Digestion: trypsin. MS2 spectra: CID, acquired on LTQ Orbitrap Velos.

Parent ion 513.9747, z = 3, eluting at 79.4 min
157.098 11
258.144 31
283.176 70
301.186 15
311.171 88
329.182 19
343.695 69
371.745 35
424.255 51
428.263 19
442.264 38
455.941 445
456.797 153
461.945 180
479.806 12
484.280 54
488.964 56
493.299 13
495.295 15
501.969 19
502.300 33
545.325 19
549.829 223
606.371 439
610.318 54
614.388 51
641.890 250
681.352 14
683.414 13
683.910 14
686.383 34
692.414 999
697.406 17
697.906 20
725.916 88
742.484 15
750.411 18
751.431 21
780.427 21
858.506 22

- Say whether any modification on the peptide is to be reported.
  No.

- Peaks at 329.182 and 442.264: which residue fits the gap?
  Gap: 113.082 | Match: leucine or isoleucine (L/I) | Residue mass: 113.084

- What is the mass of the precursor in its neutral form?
  M = (m/z − 1.00728) × 3 = 1538.902 Da.

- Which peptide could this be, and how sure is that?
  GVTALADAVKVTLGPK (almost certain)

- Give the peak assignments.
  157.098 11 b2
258.144 31 b3
283.176 70 y3-H2O
301.186 15 y3
311.171 88 b4-H2O
329.182 19 b4
343.695 69 ?
371.745 35 y7^2
424.255 51 b5-H2O
428.263 19 y13^3
442.264 38 b5
455.941 445 ?
456.797 153 y9^2
461.945 180 y14^3
479.806 12 ?
484.280 54 ?
488.964 56 ?
493.299 13 ?
495.295 15 b6-H2O
501.969 19 ?
502.300 33 ?
545.325 19 ?
549.829 223 y11^2
606.371 439 y12^2
610.318 54 b7-H2O
614.388 51 y6
641.890 250 y13^2
681.352 14 b8-H2O
683.414 13 y14-H2O^2
683.910 14 y14-H2O^2 isotope
686.383 34 ?
692.414 999 y14^2
697.406 17 b15^2
697.906 20 b15^2 isotope
725.916 88 ?
742.484 15 y7
750.411 18 ?
751.431 21 ?
780.427 21 b9-H2O
858.506 22 ?